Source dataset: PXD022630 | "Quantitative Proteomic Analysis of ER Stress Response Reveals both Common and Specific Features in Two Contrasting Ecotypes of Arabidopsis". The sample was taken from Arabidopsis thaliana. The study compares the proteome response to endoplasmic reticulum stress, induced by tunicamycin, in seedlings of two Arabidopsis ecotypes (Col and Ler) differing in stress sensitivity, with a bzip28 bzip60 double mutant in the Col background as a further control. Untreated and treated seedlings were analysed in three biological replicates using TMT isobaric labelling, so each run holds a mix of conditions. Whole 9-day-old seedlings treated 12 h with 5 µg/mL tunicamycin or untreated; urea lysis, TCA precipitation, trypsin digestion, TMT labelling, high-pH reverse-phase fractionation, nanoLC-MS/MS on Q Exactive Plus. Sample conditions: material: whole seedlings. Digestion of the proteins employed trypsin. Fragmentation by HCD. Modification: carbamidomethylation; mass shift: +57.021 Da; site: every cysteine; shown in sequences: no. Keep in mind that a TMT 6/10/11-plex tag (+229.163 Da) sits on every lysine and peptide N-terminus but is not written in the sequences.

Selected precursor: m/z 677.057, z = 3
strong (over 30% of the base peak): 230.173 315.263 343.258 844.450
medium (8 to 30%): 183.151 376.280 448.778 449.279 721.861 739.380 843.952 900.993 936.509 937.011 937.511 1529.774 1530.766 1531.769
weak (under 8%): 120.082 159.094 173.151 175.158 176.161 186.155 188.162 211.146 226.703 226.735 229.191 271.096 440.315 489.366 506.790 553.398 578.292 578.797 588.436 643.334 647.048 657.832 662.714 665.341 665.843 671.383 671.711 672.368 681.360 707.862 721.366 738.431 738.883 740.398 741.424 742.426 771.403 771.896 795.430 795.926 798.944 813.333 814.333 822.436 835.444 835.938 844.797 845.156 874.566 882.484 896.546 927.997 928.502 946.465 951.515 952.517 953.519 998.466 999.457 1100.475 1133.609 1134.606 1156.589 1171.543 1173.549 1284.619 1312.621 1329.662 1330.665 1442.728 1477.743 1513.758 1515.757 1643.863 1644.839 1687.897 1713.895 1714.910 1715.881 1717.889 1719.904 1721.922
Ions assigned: no assignments
Possible sequences: none found
Measured neutral mass: 2028.149 Da